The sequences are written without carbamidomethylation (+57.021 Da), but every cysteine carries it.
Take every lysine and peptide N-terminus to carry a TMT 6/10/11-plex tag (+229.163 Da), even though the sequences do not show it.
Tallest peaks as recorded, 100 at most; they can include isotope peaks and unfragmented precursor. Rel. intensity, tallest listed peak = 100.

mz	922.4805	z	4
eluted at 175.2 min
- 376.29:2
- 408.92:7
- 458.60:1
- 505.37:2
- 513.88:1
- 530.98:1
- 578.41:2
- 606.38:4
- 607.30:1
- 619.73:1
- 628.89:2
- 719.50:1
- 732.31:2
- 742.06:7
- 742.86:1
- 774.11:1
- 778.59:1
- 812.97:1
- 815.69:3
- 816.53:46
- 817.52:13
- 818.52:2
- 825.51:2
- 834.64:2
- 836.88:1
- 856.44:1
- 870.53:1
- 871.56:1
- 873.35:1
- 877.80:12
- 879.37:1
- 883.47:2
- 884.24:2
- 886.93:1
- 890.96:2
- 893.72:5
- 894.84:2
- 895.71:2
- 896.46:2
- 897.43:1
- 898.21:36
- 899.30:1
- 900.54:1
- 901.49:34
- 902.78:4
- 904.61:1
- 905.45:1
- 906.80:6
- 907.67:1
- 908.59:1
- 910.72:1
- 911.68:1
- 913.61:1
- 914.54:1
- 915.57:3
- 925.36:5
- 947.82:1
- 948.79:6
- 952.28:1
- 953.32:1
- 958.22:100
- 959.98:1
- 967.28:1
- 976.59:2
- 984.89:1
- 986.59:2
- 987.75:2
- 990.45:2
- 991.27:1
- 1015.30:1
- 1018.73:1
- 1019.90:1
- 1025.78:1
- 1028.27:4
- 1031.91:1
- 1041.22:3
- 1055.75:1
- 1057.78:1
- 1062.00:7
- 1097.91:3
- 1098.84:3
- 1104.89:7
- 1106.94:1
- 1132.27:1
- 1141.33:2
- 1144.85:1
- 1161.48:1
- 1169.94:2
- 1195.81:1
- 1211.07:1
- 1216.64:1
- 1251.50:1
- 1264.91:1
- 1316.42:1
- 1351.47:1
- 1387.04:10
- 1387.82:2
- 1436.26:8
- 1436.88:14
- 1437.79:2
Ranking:
1) RYQHVIETPEPGEWELSGYEAAVPITEK, 0.99
Modifications: only the fixed ones
Chemical formula: C162[13C]8H258N38[15N]2O51
Theoretical neutral mass: 3685.9034 Da
Error: -2.8 ppm
Share of listed intensity explained: 58%
Bonds covered: 10 of 27
From protein: Glucokinase regulatory protein (Gckr, Q07071)
Position in protein: 6-33
Order not fixed by the main ion series: R1-E7, P9-E10, P11-E13, W14-L16, S17-E20, P24-I25, T26-K28
Annotated peaks: 606.38 y3, 816.53 y5, 408.92 y5++, 915.57 y6, 986.59 y7, 578.41 b7++, 628.89 b8++, 742.06 b10++, 883.47 b13++, 1097.91 b16++, 877.80 b20+++, 901.49 b21+++, 1387.04 b22++, 1436.26 b23++, 958.22 b23+++, 607.30 y3 13C, 817.52 y5 13C, 987.75 y7 13C

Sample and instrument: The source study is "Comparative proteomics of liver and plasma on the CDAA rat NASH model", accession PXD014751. The sample was sourced from Rattus norvegicus. Recorded for this sample: strain: Han Wistar (RjHan:WI); time: 12 weeks on diet; diet: CDAA and CSAA animals mixed in one TMT plex. Digestion protease: trypsin. The peptide ions were fragmented by CID; the mass spectrometer was Orbitrap Fusion Lumos. Fragments were measured at unit resolution, so match them within 0.5 m/z.